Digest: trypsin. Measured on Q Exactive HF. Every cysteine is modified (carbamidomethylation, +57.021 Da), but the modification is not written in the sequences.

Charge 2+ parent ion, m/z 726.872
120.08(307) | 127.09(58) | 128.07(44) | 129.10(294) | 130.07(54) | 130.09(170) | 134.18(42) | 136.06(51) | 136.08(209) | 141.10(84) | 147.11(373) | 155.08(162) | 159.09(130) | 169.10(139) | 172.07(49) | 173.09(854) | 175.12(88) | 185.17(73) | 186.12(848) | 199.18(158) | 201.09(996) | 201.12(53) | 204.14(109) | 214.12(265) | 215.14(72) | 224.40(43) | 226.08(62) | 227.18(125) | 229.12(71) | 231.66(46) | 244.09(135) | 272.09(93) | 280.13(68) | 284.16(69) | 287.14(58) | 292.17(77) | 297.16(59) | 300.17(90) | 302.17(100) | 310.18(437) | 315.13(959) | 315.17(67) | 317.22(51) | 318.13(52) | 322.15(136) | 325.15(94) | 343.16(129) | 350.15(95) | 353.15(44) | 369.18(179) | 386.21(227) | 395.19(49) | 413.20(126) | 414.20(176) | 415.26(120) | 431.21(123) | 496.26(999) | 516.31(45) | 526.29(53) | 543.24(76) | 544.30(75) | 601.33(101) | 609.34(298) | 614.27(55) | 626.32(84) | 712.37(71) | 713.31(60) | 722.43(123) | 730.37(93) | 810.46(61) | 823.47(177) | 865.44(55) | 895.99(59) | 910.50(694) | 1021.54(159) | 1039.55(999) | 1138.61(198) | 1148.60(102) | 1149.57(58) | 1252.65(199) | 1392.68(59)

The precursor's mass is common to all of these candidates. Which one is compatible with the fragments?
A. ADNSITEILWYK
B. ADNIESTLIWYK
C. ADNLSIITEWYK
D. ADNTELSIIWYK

B, sequence ADNIESTLIWYK. Matched b and y ion counts: 5 for A, 10 for B, 5 for C and 6 for D.

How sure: high
Peak identities:
mz,ion
129.10,y1-H2O
130.09,y1-NH3
136.08,imm Y
147.11,y1
159.09,imm W
284.16,int STL-H2O
292.17,y2-H2O
302.17,int STL
310.18,y2
318.13,int EST
343.16,int DNI
386.21,a4
414.20,b4
415.26,int STLI
431.21,int IEST
496.26,y3
543.24,b5
609.34,y4
713.31,b7-H2O
722.43,y5
823.47,y6
910.50,y7
1021.54,y8-H2O
1039.55,y8